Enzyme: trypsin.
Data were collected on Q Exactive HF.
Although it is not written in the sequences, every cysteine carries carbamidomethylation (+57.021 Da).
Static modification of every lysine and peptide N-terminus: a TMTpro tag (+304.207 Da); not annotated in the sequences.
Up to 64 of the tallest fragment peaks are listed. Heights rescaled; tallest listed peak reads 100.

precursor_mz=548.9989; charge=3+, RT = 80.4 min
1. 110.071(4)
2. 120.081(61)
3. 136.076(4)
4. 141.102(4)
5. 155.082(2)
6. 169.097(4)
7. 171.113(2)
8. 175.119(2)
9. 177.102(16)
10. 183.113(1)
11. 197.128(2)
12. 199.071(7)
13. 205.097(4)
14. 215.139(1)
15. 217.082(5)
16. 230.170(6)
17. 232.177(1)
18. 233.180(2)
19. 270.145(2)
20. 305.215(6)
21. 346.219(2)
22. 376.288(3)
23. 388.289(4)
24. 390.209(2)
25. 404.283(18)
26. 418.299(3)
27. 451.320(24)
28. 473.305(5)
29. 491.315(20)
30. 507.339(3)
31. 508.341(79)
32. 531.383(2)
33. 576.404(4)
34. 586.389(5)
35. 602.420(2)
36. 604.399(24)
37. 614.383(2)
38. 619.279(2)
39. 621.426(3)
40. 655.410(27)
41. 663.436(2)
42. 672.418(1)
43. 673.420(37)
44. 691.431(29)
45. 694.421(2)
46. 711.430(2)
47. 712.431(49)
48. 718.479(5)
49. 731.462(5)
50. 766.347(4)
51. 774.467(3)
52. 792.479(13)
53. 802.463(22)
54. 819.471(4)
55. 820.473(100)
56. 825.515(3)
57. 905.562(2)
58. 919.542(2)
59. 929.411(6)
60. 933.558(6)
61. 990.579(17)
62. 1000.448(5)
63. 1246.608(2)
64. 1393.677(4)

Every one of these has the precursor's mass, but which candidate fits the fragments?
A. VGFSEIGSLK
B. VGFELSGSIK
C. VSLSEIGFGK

The answer is C, VSLSEIGFGK.

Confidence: 99%
Interpreted peaks: imm F at 120.081, int. IG at 171.113, int. GF-CO at 177.102, int. SE-H2O at 199.071, int. GF at 205.097, int. SE at 217.082, cleaved tag at 305.215, a1 at 376.288, b1 at 404.283, y1 at 451.320, b2-H2O at 473.305, b2 at 491.315, y2 at 508.341, a3 at 576.404, b3-H2O at 586.389, b3 at 604.399, y3 at 655.410, a4 at 663.436, b4-H2O at 673.420, b4 at 691.431, y4-H2O at 694.421, y4 at 712.431, a5 at 792.479, b5-H2O at 802.463, b5 at 820.473, y5 at 825.515, a6 at 905.562, b6 at 933.558, b7 at 990.579